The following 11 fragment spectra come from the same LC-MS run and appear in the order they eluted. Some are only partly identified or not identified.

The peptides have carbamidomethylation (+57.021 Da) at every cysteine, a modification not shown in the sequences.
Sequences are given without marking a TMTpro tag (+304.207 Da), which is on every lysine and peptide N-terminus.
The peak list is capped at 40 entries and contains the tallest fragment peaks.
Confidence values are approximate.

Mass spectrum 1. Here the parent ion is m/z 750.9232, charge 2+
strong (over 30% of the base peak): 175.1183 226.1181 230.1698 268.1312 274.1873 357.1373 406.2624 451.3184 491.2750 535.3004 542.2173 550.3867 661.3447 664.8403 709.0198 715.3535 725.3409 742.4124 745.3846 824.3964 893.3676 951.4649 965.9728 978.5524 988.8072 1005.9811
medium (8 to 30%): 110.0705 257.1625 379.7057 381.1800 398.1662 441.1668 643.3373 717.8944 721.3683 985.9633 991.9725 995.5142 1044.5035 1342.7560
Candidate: TEGETEVK
P(correct): 95%
Precursor error: -0.7 ppm
Measured neutral mass: 1499.832 Da
Residues the ladder does not order: G3-E4, T5-E6
Interpreted peaks: [(406.2624, "b1"), (451.3184, "y1"), (535.3004, "b2"), (550.3867, "y2"), (721.3683, "b4"), (742.4124, "precursor-NH3++"), (951.4649, "b6")]

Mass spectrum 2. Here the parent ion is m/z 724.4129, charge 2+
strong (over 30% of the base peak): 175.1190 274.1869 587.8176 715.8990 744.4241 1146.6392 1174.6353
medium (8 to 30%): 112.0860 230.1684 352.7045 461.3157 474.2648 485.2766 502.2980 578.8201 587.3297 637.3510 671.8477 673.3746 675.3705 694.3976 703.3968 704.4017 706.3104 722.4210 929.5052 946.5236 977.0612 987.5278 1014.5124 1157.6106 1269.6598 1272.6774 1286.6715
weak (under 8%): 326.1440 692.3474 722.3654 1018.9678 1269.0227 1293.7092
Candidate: RQDLEVEVR
P(correct): 98%
Precursor error: -0.2 ppm
Measured neutral mass: 1446.811 Da
Residues the ladder does not order: Q2-D3, L4-E5, V6-E7
Interpreted peaks: [(112.0860, "R-NH3 immonium"), (175.1190, "y1"), (274.1869, "y2"), (461.3157, "b1"), (485.2766, "y4-NH3"), (502.2980, "y4"), (578.8201, "b7-H2O++"), (587.8176, "b7++"), (637.3510, "b8++"), (704.4017, "b3"), (715.8990, "precursor-NH3++"), (744.4241, "y6"), (929.5052, "b5-NH3"), (946.5236, "b5"), (1146.6392, "a7"), (1157.6106, "b7-NH3"), (1174.6353, "b7")]

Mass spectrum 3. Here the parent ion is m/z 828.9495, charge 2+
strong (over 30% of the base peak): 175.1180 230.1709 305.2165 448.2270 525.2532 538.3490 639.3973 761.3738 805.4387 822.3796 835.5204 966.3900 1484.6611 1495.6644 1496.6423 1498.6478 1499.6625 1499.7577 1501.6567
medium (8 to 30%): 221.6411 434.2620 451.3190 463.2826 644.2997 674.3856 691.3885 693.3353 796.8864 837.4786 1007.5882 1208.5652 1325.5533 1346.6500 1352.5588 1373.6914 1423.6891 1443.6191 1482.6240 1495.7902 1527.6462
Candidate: GEDSEPVTSK
P(correct): 98%
Precursor error: -1.1 ppm
Measured neutral mass: 1655.884 Da
Residues the ladder does not order: G1-S4, P6-V7
Interpreted peaks: [(451.3190, "y1"), (463.2826, "a2"), (538.3490, "y2"), (639.3973, "y3"), (693.3353, "b4"), (822.3796, "b5"), (835.5204, "y5")]

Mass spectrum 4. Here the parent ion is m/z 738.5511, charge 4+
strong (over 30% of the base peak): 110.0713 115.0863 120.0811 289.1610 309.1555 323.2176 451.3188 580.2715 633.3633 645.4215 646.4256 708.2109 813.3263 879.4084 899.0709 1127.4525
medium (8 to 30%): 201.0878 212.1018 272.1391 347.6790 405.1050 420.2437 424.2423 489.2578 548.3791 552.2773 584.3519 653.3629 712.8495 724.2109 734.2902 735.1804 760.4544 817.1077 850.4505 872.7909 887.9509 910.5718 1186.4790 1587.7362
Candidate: DCPQECDCPPNFPTAMYCDNR
P(correct): 60%
Other possibilities: something else (prob. 40%)
Measured neutral mass: 2950.175 Da
Interpreted peaks: [(120.0811, "F immonium"), (272.1391, "y2-NH3"), (289.1610, "y2"), (309.1555, "int(PPN)"), (405.1050, "int(ECD)"), (420.2437, "b1"), (552.2773, "a2"), (580.2715, "b2"), (734.2902, "precursor-NH3++++"), (1127.4525, "y9"), (1186.4790, "y19++")]

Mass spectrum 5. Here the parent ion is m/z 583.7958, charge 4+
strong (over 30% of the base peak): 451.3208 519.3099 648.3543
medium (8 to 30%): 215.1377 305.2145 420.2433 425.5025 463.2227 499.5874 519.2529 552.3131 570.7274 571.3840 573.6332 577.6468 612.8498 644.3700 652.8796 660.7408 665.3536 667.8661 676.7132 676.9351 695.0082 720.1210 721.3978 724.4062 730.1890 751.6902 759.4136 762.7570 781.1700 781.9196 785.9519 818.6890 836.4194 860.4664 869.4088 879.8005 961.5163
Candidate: DVEMGNSVIEENEMK
P(correct): 90%
Precursor error: -1.8 ppm
Measured neutral mass: 2331.154 Da
Residues the ladder does not order: M4-G5, N6-M14
Interpreted peaks: [(305.2145, "intact tag"), (420.2433, "b1"), (451.3208, "y1"), (519.3099, "b2"), (648.3543, "b3"), (836.4194, "b5")]

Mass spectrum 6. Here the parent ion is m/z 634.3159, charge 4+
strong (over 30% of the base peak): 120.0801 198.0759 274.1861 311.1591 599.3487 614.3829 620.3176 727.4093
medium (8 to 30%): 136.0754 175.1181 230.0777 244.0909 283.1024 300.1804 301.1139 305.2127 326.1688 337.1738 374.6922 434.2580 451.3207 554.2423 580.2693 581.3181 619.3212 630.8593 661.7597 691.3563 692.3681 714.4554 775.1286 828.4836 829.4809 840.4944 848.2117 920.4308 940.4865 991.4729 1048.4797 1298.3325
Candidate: EGEAGGDAGQGGGFEALGAPLDVR
P(correct): 90%
Precursor error: -1.0 ppm
Measured neutral mass: 2533.234 Da
Residues the ladder does not order: G2-E3, G5-D7, Q10-A16, G18-A19, P20-D22
Interpreted peaks: [(120.0801, "F immonium"), (175.1181, "y1"), (230.0777, "int(GGD)"), (244.0909, "int(GDA)"), (274.1861, "y2"), (300.1804, "y5++"), (301.1139, "int(AGGD)"), (305.2127, "intact tag"), (326.1688, "int(PLD)"), (434.2580, "b1"), (599.3487, "y5"), (620.3176, "b3"), (691.3563, "b4"), (727.4093, "y7"), (840.4944, "y8"), (920.4308, "b7"), (991.4729, "b8"), (1048.4797, "b9")]

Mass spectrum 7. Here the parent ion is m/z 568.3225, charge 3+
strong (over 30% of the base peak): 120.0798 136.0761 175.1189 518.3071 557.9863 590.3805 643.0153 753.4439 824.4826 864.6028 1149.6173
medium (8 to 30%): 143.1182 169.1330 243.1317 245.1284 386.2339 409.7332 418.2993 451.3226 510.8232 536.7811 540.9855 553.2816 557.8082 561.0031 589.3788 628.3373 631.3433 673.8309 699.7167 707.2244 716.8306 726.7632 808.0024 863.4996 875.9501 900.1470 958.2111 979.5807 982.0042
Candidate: LTAYAM[Oxidation]TIPFVR
P(correct): 99%
Precursor error: +0.5 ppm
Measured neutral mass: 1701.946 Da
Residues the ladder does not order: T2-A3, M6-I8, P9-V11
Interpreted peaks: [(120.0798, "F immonium"), (136.0761, "Y immonium"), (175.1189, "y1"), (418.2993, "b1"), (518.3071, "y4"), (590.3805, "b3"), (753.4439, "b4"), (824.4826, "b5")]

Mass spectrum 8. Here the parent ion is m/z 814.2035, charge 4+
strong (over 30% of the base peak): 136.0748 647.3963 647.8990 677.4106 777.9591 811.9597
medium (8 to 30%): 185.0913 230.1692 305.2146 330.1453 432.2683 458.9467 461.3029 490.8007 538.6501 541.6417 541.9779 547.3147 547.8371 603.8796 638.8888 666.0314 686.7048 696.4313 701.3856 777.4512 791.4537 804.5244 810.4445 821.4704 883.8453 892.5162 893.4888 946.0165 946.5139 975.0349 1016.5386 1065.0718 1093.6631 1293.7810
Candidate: RYTIAALLSPYSYSTTAVVTNPKE
P(correct): 90%
Precursor error: -1.3 ppm
Measured neutral mass: 3252.785 Da
Residues the ladder does not order: R1-A6, P10-Y11, S12-S14, T15-V19, P22-E24
Interpreted peaks: [(136.0748, "Y immonium"), (185.0913, "int(SP)"), (305.2146, "intact tag"), (490.8007, "b6++"), (603.8796, "b8++"), (638.8888, "b9-NH3++"), (647.3963, "b9++"), (677.4106, "y3"), (777.4512, "b11++"), (791.4537, "y4"), (811.9597, "b12-H2O++"), (821.4704, "b4-NH3"), (892.5162, "y5"), (893.4888, "b13-H2O++"), (946.0165, "b14++"), (946.5139, "b14++ isotope"), (1093.6631, "b7"), (1293.7810, "b9")]

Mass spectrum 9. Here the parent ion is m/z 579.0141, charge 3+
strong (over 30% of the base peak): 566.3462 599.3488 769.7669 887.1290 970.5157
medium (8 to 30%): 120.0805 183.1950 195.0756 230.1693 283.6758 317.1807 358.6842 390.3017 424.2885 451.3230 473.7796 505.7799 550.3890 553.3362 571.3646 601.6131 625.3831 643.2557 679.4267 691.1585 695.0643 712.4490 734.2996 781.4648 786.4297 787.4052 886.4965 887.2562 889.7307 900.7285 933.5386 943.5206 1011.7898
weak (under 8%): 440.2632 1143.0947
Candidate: FFLSSGLIDK
P(correct): 99%
Precursor error: -0.5 ppm
Measured neutral mass: 1734.020 Da
Residues the ladder does not order: F1-F2, L3-S5
Interpreted peaks: [(120.0805, "F immonium"), (283.6758, "y2++"), (424.2885, "a1"), (451.3230, "y1"), (566.3462, "y2"), (599.3488, "b2"), (679.4267, "y3"), (781.4648, "b4-H2O"), (886.4965, "b5"), (943.5206, "b6")]

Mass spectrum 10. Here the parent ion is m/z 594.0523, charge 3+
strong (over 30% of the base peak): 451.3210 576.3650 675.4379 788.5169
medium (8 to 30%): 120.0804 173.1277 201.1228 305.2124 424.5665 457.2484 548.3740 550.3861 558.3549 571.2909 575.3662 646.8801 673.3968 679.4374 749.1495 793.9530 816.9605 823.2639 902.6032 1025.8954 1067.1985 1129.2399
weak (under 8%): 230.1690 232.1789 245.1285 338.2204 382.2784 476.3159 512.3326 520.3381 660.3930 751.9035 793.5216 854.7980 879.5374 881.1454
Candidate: LASVILSLEVK
P(correct): 99%
Precursor error: -0.9 ppm
Measured neutral mass: 1779.135 Da
Residues the ladder does not order: L1-S3, S7-L8
Interpreted peaks: [(173.1277, "int(LS-CO)"), (201.1228, "int(LS)"), (305.2124, "intact tag"), (451.3210, "y1"), (548.3740, "a3"), (550.3861, "y2"), (558.3549, "b3-H2O"), (576.3650, "b3"), (675.4379, "b4"), (679.4374, "y3"), (788.5169, "b5"), (879.5374, "y5")]

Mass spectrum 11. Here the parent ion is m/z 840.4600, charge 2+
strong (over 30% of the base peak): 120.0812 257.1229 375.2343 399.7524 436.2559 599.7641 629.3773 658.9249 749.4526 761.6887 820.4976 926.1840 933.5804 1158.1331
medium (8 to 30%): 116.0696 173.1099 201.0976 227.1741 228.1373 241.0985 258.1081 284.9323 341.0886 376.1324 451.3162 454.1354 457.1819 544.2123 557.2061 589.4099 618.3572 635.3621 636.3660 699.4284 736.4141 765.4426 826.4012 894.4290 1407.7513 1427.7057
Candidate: MSILAIINNMQQ
P(correct): 90%
Precursor error: -1.0 ppm
Measured neutral mass: 1678.905 Da
Residues the ladder does not order: S2-I3, I7-Q12
Interpreted peaks: [(257.1229, "y2-H2O"), (258.1081, "y2-NH3"), (436.2559, "b1"), (618.3572, "b3-H2O"), (636.3660, "b3"), (749.4526, "b4"), (820.4976, "b5"), (933.5804, "b6")]

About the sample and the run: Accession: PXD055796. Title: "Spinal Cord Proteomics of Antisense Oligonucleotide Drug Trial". Source species: Homo sapiens. Conditions of this sample: run type: fraction series; material: spinal cord tissue; extract: high-pH reversed-phase peptide fraction; fraction: 43. Proteins were subjected to digestion with trypsin. Instrument = Orbitrap Astral; fragmentation = HCD.